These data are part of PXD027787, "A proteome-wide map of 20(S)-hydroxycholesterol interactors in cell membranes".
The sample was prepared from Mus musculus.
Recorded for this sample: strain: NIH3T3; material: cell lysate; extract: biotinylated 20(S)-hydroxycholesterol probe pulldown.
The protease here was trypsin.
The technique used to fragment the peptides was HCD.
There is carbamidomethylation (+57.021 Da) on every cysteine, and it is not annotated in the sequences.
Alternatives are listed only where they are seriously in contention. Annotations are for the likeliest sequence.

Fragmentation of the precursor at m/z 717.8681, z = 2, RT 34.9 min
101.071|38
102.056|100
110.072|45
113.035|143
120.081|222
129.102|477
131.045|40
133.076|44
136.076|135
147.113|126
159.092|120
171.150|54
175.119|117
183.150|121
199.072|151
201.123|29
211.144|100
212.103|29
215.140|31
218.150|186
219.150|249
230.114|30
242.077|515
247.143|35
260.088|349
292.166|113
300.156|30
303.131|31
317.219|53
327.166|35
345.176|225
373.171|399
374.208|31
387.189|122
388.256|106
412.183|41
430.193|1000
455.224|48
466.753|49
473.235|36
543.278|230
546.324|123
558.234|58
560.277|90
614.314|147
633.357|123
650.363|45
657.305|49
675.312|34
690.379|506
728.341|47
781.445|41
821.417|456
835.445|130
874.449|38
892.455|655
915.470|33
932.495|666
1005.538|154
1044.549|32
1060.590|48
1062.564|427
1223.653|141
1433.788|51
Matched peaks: y1 147.113; y2 218.150; y3 317.219; y4 388.256; y6 546.324; y7 633.357; y8 690.379; y9 821.417; y10 892.455; y11 1005.538; y12 1062.564; b1 131.045; b2 260.088; b3 373.171; b4 430.193; b5 543.278; b6 614.314; y1-H2O 129.102; y2-NH3 201.123; y10-H2O 874.449; y12-H2O 1044.549; b2-H2O 242.077; b4-H2O 412.183; a3 345.176; int GTA-H2O 212.103; int GTA 230.114; int EIG 300.156; int GSGT 303.131; immonium E 102.056
Candidate sequences:
1) [Carbamyl]-SEIGIAMGSGTAVAK	good, 90%
Share of listed intensity explained: 66%
Bond coverage: 13 of 14
Protein: Sarcoplasmic/endoplasmic reticulum calcium ATPase 2 (Atp2a2, O55143)
Taxon: Mus musculus
Measured neutral mass: 1433.722 Da